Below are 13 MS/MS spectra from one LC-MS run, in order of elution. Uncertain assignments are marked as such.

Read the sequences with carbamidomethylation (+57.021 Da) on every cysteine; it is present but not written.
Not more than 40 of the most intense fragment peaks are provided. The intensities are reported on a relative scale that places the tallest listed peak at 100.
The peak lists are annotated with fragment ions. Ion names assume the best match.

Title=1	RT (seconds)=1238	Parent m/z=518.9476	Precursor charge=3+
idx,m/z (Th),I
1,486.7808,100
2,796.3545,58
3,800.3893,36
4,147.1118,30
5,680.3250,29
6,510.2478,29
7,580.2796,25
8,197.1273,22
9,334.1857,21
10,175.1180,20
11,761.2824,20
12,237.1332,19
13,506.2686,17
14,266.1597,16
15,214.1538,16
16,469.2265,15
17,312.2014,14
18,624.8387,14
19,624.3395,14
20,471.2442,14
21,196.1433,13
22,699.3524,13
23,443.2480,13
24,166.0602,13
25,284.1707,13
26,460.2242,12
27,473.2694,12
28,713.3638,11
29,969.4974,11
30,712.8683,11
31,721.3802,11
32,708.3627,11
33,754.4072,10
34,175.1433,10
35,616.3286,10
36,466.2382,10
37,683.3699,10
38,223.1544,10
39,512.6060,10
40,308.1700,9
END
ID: unknown

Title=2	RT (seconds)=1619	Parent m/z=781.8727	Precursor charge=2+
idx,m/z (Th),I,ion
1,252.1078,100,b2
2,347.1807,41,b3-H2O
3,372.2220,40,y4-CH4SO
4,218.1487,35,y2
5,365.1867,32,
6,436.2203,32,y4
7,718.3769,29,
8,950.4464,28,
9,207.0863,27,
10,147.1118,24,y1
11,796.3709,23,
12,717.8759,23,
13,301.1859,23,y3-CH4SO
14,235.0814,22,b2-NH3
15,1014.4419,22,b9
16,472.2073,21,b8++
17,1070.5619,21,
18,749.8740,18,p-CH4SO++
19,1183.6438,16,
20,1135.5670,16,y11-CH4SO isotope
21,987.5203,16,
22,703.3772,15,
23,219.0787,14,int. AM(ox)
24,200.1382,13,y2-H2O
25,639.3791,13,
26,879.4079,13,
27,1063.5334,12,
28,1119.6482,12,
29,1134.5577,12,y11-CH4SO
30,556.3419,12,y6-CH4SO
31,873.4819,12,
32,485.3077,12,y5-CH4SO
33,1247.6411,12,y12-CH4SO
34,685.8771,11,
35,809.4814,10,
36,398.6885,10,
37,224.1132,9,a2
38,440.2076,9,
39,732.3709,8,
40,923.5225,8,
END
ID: HNLM(diox)NGLMAIAM(ox)AK (prob. 0.50); else HNLMNGLM(diox)AIAM(ox)AK (prob. 0.35); else something else (prob. 0.15)
Protein match: UDP-N-acetylmuramate--L-alanine ligase (murC, A5FIY4) | Protein's organism: Flavobacterium johnsoniae

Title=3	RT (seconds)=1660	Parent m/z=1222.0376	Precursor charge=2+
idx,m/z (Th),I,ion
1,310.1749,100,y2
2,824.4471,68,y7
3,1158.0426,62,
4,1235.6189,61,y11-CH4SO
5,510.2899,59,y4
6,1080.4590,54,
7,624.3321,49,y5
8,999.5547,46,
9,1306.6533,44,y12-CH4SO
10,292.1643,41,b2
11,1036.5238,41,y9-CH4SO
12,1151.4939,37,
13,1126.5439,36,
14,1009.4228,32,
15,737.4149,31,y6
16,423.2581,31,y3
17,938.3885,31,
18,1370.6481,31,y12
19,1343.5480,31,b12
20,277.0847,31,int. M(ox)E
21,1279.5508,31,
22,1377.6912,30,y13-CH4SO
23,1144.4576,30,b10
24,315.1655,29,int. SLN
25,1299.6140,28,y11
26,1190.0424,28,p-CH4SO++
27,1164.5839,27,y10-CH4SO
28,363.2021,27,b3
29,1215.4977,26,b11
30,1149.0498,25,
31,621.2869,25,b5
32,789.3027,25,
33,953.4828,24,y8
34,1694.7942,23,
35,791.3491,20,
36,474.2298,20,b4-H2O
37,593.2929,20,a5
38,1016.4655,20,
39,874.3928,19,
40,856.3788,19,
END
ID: KYAEEMSM(diox)AAAQM(ox)ESLNSLYK (prob. 0.65); else KYAEEM(diox)SMAAAQM(ox)ESLNSLYK (prob. 0.25)
Protein match: GldL (gldL, A5FIS9) | Protein's organism: Flavobacterium johnsoniae

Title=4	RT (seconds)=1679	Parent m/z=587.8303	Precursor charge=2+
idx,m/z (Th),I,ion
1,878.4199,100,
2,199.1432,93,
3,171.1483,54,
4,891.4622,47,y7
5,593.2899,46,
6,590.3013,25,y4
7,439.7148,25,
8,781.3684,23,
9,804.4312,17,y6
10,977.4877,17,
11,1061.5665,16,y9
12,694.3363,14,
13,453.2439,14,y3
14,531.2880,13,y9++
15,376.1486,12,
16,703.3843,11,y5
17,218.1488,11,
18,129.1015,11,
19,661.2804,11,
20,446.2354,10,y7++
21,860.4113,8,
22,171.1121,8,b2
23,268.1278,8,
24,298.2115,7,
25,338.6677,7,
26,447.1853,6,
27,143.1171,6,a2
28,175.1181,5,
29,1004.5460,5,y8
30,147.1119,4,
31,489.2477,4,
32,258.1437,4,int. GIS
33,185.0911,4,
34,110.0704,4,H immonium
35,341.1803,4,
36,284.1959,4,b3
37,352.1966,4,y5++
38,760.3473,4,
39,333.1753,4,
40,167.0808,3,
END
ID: IGISTLHSYR(me2) (prob. 0.40); else something else (prob. 0.60)

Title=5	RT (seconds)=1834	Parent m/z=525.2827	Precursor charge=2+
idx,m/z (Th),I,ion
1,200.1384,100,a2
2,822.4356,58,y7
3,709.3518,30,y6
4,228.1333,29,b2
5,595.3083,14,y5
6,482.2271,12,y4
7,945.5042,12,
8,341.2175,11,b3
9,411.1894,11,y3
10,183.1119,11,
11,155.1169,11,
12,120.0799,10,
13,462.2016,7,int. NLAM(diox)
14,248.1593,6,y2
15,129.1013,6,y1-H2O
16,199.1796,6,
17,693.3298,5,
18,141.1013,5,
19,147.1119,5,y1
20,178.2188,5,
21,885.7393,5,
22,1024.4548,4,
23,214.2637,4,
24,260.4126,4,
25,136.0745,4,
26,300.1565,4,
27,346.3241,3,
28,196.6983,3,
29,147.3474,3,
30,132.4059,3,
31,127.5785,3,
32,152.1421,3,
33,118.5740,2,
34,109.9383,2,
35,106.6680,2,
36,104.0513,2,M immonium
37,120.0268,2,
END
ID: NIINLAM(diox)TK (prob. 0.90)
Protein match: DUF2723 domain-containing protein (Fjoh_1626, A5FJG8) | Protein's organism: Flavobacterium johnsoniae | Order not fixed by the main ion series: N1-I2

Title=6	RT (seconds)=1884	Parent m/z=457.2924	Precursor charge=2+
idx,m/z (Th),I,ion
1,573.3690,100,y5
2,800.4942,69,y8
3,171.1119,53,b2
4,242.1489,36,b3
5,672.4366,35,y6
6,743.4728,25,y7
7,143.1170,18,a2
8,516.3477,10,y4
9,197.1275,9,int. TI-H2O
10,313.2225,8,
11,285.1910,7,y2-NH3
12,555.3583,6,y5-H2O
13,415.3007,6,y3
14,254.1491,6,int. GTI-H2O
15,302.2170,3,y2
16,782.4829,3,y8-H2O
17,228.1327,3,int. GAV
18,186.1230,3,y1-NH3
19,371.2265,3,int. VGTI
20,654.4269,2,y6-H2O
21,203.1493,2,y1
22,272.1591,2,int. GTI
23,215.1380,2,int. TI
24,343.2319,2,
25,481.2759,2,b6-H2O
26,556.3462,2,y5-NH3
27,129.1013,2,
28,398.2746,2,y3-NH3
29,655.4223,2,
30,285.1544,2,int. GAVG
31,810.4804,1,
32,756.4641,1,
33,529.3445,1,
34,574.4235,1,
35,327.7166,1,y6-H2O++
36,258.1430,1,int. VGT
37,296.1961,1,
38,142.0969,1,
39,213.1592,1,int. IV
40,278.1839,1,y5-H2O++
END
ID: LGAVGTIVR(me2) (prob. 0.90)
Protein match: Carboxypeptidase Q (Fjoh_3518, A5FE42) | Protein's organism: Flavobacterium johnsoniae | Order not fixed by the main ion series: none

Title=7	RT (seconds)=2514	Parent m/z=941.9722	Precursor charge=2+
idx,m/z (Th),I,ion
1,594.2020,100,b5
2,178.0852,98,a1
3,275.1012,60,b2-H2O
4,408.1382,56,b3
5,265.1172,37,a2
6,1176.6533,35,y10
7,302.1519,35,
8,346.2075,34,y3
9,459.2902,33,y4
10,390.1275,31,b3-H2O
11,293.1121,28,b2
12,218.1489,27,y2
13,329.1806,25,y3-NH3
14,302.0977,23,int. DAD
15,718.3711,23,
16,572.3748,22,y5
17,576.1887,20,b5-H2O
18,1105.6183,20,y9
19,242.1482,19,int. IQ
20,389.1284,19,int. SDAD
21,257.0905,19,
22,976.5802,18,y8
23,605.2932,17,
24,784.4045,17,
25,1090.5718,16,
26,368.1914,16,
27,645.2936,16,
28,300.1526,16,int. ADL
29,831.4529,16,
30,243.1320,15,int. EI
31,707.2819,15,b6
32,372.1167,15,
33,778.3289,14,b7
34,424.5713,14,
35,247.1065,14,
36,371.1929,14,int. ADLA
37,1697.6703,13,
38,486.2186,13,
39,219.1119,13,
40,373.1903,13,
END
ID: (ac)-YSDADLAEFKEIIQAK (prob. 0.90)
Protein match: Transcriptional regulator, TraR/DksA family (Fjoh_0703, A5FM28) | Protein's organism: Flavobacterium johnsoniae | Order not fixed by the main ion series: Y1-S2, A4-D5, F9-E11, A15-K16

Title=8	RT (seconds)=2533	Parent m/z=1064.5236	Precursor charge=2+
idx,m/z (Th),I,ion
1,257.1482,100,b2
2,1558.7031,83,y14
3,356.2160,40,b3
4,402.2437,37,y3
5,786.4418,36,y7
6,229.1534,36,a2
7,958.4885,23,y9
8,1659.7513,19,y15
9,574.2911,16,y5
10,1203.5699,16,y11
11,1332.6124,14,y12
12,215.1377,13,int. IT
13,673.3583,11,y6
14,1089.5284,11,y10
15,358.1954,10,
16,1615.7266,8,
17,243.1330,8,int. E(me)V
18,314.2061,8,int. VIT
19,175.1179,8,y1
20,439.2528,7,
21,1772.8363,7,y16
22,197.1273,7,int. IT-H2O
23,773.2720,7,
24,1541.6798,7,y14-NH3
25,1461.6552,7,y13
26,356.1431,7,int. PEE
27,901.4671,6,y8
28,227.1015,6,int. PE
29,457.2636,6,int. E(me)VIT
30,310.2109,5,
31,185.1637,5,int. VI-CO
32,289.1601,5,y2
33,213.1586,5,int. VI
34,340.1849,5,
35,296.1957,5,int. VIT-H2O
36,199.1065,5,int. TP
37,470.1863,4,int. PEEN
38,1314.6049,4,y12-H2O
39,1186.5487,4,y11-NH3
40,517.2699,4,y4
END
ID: IE(me)VITPEENMGDIVGDLNR (prob. 0.85); else something else (prob. 0.15)
Protein match: Elongation factor G (fusA, A5FMY3) | Protein's organism: Flavobacterium johnsoniae | Order not fixed by the main ion series: I1-E2

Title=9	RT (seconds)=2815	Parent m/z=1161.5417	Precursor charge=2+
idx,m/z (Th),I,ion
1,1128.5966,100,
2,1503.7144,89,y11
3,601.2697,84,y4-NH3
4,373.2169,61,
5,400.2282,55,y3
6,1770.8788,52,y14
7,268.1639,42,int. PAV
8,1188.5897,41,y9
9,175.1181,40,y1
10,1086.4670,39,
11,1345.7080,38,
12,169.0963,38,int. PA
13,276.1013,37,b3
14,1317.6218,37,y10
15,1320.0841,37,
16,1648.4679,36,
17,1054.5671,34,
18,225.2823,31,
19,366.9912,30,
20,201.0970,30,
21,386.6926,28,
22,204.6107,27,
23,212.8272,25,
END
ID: AM(ox)GFEPAVWEELNTIW(diox)PQR (prob. 0.40); else something else (prob. 0.60)

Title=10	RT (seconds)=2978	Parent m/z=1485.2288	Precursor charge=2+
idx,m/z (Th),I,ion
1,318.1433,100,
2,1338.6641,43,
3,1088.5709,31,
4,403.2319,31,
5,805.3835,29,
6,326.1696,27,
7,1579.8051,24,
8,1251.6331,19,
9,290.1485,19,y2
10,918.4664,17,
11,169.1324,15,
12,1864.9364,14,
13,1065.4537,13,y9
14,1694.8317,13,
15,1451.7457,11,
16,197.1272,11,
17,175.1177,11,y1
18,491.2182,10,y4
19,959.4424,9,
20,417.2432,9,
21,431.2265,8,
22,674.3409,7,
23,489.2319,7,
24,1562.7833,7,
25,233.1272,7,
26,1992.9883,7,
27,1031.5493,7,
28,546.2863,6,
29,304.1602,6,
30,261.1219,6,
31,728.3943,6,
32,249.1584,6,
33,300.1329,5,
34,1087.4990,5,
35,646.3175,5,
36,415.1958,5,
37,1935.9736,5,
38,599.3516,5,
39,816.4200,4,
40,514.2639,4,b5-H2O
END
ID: LPASYANFLILNNCVLVPTFNDSNDR picked at isotope +2 (prob. 0.55); else something else (prob. 0.45)

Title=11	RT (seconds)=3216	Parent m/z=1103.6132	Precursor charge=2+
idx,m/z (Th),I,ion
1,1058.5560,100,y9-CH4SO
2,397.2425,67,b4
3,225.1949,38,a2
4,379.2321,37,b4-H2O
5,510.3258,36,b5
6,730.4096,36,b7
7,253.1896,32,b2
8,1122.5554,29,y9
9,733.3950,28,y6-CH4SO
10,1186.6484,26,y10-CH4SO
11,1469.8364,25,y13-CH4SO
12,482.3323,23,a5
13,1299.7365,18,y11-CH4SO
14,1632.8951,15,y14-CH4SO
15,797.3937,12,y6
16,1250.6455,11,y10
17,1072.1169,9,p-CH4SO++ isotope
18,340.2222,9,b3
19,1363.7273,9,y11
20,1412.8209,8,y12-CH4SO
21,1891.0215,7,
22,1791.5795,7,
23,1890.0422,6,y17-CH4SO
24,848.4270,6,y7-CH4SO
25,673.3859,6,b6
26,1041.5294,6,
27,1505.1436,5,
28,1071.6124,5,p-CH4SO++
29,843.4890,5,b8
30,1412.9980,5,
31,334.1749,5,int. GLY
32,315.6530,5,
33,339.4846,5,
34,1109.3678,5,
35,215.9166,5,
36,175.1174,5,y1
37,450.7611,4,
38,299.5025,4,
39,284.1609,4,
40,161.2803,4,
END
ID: (+26)-ILSGLYGLLKPLDLM(ox)QAYR (prob. 0.90)
Protein match: UPF0246 protein Fjoh_4905 (Fjoh_4905, A5FA67) | Protein's organism: Flavobacterium johnsoniae | Order not fixed by the main ion series: I1-L2, P11-D13, L14-Y18

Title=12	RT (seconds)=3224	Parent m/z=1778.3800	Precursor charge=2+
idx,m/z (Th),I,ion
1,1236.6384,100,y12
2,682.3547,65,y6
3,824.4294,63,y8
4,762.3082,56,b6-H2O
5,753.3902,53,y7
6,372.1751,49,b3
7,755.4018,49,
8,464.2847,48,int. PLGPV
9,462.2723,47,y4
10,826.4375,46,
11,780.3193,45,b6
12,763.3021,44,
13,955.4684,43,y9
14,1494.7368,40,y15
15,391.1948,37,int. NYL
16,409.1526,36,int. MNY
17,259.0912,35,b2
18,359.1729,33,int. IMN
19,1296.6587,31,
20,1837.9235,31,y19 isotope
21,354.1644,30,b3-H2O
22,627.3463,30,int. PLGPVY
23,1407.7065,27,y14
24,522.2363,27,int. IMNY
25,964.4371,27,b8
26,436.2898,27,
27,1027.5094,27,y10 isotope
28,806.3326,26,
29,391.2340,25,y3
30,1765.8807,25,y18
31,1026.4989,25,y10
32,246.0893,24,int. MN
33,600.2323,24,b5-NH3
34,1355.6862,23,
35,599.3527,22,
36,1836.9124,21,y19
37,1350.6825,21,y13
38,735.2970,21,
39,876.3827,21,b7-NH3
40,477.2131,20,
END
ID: EEIMNYLAPLGPVYQAGTLSGNPLAMAAGYAMLK picked at isotope +1 (prob. 0.98)
Protein match: Glutamate-1-semialdehyde 2,1-aminomutase (hemL, A5FIM3) | Protein's organism: Flavobacterium johnsoniae | Order not fixed by the main ion series: M4-Y6, L7-A8, P9-Q15, G17-L19, P23-L24, G29-Y30, M32-K34

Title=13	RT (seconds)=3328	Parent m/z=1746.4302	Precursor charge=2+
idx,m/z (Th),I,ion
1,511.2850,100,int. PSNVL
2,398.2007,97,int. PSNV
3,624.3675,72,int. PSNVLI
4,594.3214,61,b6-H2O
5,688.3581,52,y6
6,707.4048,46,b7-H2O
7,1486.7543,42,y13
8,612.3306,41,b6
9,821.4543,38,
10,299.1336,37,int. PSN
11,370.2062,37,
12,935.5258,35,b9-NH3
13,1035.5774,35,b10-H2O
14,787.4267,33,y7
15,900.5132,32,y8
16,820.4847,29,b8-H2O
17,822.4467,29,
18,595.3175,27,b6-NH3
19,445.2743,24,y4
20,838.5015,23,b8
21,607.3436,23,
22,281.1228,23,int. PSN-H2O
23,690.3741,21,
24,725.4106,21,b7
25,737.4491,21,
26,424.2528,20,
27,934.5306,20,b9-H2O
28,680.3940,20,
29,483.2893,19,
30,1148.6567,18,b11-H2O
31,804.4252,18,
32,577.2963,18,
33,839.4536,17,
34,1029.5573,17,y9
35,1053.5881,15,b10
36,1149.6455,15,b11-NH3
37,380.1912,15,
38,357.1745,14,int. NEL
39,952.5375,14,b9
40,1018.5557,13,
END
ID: TLPSNVLINTIPLISSLNNPTMQEIVNELNAK picked at isotope +1 (prob. 0.40); else TLPSNVLINTIPLISSLNN(deam)PTMQEIVNELNAK (prob. 0.35); else TLPSNVLINTIPLISSLN(deam)NPTMQEIVNELNAK (prob. 0.15)
Protein match: Phosphate acetyltransferase (Fjoh_3529, A5FE25) | Protein's organism: Flavobacterium johnsoniae

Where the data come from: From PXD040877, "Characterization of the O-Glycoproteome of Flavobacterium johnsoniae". This sample is of Flavobacterium johnsoniae UW101 origin. Sample details: strain: UW101; material: soluble fraction; extract: SDS-PAGE gel bands, trypsin digest. Proteins were subjected to digestion with trypsin. Mass spectrometer: Orbitrap Fusion Lumos.